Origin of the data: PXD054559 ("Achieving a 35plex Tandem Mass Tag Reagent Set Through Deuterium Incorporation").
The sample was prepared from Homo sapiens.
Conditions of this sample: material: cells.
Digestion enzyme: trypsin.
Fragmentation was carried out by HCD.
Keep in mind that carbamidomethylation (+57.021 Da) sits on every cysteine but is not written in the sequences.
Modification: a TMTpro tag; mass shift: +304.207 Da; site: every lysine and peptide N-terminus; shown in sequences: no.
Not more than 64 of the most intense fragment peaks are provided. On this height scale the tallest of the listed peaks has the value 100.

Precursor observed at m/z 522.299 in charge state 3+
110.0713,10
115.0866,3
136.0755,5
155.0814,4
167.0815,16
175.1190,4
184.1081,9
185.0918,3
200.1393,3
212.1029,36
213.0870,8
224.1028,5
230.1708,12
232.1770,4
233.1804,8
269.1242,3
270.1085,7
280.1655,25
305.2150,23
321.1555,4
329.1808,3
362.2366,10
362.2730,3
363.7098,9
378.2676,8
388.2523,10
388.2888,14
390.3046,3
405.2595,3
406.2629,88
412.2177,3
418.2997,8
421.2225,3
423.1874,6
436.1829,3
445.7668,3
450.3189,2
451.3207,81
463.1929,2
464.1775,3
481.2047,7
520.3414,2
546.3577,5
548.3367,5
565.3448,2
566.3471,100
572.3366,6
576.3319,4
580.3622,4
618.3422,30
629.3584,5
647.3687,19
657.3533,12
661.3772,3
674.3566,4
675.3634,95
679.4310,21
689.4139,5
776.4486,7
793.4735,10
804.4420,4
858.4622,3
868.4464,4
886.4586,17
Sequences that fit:
#1 TPN[Deamidated]GPNIDK [0.98]
Mods: deamidation on N3
Chemical formula: C56[13C]14H115N13[15N]4O22
Intensity explained: 72%
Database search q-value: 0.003
Protein: Heat shock protein 105 kDa (HSPH1, Q92598)
Location: 815-823
Organism: Homo sapiens
Precursor neutral mass: 1563.875 Da
Fragment ions: 155.08 -> internal GP; 184.11 -> internal PN-CO; 185.09 -> internal PN[Deamidated]-CO; 212.10 -> internal PN; 213.09 -> internal PN[Deamidated]; 269.12 -> internal GPN; 270.11 -> internal PN[Deamidated]G; 305.22 -> intact tag; 378.27 -> a1; 406.26 -> b1; 445.77 -> y5++; 451.32 -> y1; 481.20 -> internal PN[Deamidated]GPN; 548.34 -> y2-H2O; 566.35 -> y2; 618.34 -> b3; 647.37 -> a4; 657.35 -> b4-H2O; 675.36 -> b4; 679.43 -> y3; 776.45 -> y4-NH3; 793.47 -> y4; 858.46 -> a6; 868.45 -> b6-H2O; 886.46 -> b6